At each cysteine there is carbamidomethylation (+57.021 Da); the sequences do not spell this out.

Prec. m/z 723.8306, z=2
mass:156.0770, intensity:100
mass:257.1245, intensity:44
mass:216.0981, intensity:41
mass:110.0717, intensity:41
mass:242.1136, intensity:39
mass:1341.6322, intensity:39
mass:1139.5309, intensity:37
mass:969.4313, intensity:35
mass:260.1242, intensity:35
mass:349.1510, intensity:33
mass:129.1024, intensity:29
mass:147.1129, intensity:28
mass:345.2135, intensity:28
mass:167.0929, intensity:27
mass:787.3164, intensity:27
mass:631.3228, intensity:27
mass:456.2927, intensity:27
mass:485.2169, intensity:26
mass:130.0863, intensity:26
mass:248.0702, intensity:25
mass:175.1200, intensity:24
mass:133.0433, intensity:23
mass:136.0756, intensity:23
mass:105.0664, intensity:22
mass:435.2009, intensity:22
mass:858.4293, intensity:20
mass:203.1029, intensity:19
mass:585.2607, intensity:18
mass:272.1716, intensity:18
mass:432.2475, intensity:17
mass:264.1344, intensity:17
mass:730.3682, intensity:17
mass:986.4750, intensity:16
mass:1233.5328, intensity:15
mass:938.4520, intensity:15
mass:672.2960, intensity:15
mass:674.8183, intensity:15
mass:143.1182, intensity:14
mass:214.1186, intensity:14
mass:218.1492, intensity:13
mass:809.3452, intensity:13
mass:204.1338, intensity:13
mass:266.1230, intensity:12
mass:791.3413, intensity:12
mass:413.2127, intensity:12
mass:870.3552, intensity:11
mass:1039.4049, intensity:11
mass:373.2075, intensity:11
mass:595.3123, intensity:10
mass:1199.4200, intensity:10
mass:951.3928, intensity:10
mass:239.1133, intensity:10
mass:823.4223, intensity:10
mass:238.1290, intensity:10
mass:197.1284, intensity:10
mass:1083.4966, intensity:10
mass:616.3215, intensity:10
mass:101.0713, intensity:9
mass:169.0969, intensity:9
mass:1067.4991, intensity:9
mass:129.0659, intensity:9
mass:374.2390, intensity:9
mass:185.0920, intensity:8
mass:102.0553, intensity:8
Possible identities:
1. VNSCQQNCPAIR, 0.90
Explained intensity: 13%
Backbone bonds with an ion: 7 of 11
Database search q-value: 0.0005
Measured neutral mass: 1445.647 Da
Residues the ladder does not order: V1-N2, S3-C4, P9-I11
Identified fragments:
mass:156.0770, intensity:100, ion:?
mass:257.1245, intensity:44, ion:?
mass:216.0981, intensity:41, ion:?
mass:110.0717, intensity:41, ion:?
mass:242.1136, intensity:39, ion:?
mass:1341.6322, intensity:39, ion:?
mass:1139.5309, intensity:37, ion:?
mass:969.4313, intensity:35, ion:?
mass:260.1242, intensity:35, ion:?
mass:349.1510, intensity:33, ion:?
mass:129.1024, intensity:29, ion:?
mass:147.1129, intensity:28, ion:?
mass:345.2135, intensity:28, ion:?
mass:167.0929, intensity:27, ion:?
mass:787.3164, intensity:27, ion:?
mass:631.3228, intensity:27, ion:?
mass:456.2927, intensity:27, ion:y4
mass:485.2169, intensity:26, ion:?
mass:130.0863, intensity:26, ion:?
mass:248.0702, intensity:25, ion:?
mass:175.1200, intensity:24, ion:y1
mass:133.0433, intensity:23, ion:imm(C(cam))
mass:136.0756, intensity:23, ion:?
mass:105.0664, intensity:22, ion:?
mass:435.2009, intensity:22, ion:?
mass:858.4293, intensity:20, ion:y7
mass:203.1029, intensity:19, ion:?
mass:585.2607, intensity:18, ion:?
mass:272.1716, intensity:18, ion:?
mass:432.2475, intensity:17, ion:?
mass:264.1344, intensity:17, ion:?
mass:730.3682, intensity:17, ion:y6
mass:986.4750, intensity:16, ion:y8
mass:1233.5328, intensity:15, ion:y10
mass:938.4520, intensity:15, ion:?
mass:672.2960, intensity:15, ion:?
mass:674.8183, intensity:15, ion:?
mass:143.1182, intensity:14, ion:?
mass:214.1186, intensity:14, ion:b2
mass:218.1492, intensity:13, ion:?
mass:809.3452, intensity:13, ion:?
mass:204.1338, intensity:13, ion:?
mass:266.1230, intensity:12, ion:?
mass:791.3413, intensity:12, ion:?
mass:413.2127, intensity:12, ion:?
mass:870.3552, intensity:11, ion:?
mass:1039.4049, intensity:11, ion:?
mass:373.2075, intensity:11, ion:?
mass:595.3123, intensity:10, ion:?
mass:1199.4200, intensity:10, ion:?
mass:951.3928, intensity:10, ion:?
mass:239.1133, intensity:10, ion:?
mass:823.4223, intensity:10, ion:?
mass:238.1290, intensity:10, ion:?
mass:197.1284, intensity:10, ion:?
mass:1083.4966, intensity:10, ion:?
mass:616.3215, intensity:10, ion:y5
mass:101.0713, intensity:9, ion:imm(Q)
mass:169.0969, intensity:9, ion:?
mass:1067.4991, intensity:9, ion:?
mass:129.0659, intensity:9, ion:?
mass:374.2390, intensity:9, ion:?
mass:185.0920, intensity:8, ion:?
mass:102.0553, intensity:8, ion:?

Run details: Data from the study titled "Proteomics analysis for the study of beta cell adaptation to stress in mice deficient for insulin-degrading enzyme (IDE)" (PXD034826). This one is from Mus musculus. The proteins were cleaved with trypsin. Analysis was carried out on timsTOF. Fragment m/z values are singly charged equivalents where a charge could be assigned, and as recorded otherwise.